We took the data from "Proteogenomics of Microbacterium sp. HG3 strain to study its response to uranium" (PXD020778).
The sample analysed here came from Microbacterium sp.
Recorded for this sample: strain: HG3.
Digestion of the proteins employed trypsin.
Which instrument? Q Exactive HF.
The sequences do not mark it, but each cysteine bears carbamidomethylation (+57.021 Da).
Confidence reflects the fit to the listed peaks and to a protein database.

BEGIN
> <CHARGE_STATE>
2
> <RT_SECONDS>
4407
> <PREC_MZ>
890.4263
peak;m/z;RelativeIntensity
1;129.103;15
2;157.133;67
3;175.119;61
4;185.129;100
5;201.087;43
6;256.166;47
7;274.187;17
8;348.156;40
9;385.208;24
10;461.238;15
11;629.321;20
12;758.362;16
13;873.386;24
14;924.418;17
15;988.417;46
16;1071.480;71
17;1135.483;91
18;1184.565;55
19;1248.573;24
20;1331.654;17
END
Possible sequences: {"ALAEFLFDDEHAM(+15.99)VR": "near certain, 99%"}
Molecular formula: C79H118N20O25S
Theoretical neutral mass: 1778.8298 Da
Cleavages seen: 11 of 14
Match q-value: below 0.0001
Observed mass: 1778.838 Da
Residues the ladder does not order: A1-L2, H11-M13
Assignments: 175.119 y1 +R, 274.187 y2 +V, 629.321 y5 +HAM(+15.99), 758.362 y6 +E, 873.386 y7 +D, 988.417 y8 +D, 1135.483 y9 +F, 1248.573 y10 +L, 185.129 b2 +AL, 256.166 b3 +A, 385.208 b4 +E, 924.418 y8-CH4SO, 1071.480 y9-CH4SO, 1184.565 y10-CH4SO, 157.133 a2, 201.087 internal AE, 348.156 internal AEF, 461.238 internal LAEF